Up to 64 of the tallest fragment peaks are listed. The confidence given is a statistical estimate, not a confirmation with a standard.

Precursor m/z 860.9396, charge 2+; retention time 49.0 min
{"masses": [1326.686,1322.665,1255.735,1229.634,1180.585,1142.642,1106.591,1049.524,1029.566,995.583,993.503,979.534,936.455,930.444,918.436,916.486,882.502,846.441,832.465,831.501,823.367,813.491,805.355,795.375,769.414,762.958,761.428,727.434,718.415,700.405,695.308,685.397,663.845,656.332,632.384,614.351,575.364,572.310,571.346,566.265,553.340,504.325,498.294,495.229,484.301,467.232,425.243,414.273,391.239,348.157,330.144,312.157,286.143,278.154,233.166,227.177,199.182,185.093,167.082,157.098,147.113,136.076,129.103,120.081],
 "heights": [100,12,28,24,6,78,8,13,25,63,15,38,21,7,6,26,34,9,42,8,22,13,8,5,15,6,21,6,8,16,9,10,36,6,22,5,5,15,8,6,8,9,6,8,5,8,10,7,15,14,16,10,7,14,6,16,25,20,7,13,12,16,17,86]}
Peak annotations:
120.081 → imm(F)
129.103 → a2
157.098 → b2
286.143 → b3
572.310 → y5-17
846.441 → y8
993.503 → y9
1106.591 → y10
1322.665 → y12
Best hit: VGEIDTLFDAAETLAR (confidence 0.90)
Mods: none | Calculated monoisotopic mass: 1719.8679 Da | Precursor error: -1.9 ppm | Share of listed intensity explained: 16% | Bonds covered: 6 of 15 | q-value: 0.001 | Neutral mass: 1719.865 Da | Order not shown by the fragments: V1-G2, D5-T6, D9-R16
Likely co-fragmented peptide: IISEKPDVLFIPSYFAEGAIIMK (3+, m/z 861.14): y1 147.113, b2 227.177, y2 278.154, y3 391.239, y4 504.325, b5 571.346, y5 575.364, y6 632.384, y7 761.428, y8 832.465, b8 882.502, y9 979.534, b9 995.583, y11 1229.634, b11 1255.735, y12 1326.686

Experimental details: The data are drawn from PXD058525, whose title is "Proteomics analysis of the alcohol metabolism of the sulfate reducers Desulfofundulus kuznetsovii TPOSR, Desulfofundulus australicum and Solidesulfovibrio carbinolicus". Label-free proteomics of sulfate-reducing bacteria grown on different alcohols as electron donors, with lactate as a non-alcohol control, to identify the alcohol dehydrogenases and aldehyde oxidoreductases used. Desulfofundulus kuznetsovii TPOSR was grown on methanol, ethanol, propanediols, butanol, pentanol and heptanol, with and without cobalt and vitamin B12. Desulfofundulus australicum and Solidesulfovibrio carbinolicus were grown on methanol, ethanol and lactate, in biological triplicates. Recorded for this sample: material: cells; genotype: wild type; treatment: electron donor: methanol; dose: 20 mM; medium: sulfate basal medium with cobalt and vitamin B12; time: mid-exponential phase. For digestion, trypsin was used. Fragmentation by HCD; spectra measured on Orbitrap Exploris 480.